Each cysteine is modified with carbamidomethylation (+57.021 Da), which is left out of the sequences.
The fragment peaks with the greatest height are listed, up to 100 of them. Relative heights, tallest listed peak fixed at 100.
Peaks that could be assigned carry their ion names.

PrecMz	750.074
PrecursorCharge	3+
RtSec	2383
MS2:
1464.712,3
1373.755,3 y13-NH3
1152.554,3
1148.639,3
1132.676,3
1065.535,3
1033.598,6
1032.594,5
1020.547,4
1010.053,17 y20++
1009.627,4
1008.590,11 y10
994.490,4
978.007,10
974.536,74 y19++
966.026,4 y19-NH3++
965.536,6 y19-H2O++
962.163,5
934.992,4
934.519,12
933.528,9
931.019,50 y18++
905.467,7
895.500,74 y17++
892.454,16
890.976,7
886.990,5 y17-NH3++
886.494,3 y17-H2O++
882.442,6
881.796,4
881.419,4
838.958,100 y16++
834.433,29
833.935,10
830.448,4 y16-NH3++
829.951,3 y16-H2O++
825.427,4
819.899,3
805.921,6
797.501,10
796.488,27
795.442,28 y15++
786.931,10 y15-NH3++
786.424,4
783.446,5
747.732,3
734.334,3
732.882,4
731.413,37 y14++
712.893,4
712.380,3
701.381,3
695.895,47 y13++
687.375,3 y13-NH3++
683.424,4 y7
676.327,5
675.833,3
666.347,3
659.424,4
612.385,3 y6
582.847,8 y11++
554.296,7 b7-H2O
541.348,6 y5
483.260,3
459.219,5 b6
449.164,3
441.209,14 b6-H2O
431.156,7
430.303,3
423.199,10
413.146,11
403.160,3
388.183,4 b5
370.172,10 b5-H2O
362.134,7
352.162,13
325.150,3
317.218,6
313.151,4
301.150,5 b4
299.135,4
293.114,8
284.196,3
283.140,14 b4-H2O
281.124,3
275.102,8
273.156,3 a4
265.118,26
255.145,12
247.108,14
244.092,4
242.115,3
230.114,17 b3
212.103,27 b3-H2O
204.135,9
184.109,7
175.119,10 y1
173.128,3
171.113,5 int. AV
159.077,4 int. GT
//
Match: AGTASALSQAPERPDIAAPAVVR
Match probability: 99%
Not ruled out: none in contention
Molecular formula: C96H162N30O32
Explained intensity: 59%
Species: Frankia alni
Precursor neutral mass: 2247.200 Da
Order not fixed by the main ion series: A1-T3, P11-E12, P14-I16, P19-V22
Likely co-fragmented peptide: EYSSLGGEYEVVHHTQLLGK, 3+, precursor 749.37. Ions: y2 204.135, b2 293.114, y3 317.218, y4 430.303, y8 933.528, y9 1032.594

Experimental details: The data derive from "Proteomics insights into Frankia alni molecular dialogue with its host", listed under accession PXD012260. The specimen is from Frankia alni ACN14a. Recorded for this sample: strain: ACN14a. Protein cleavage by trypsin. MS used: Q Exactive.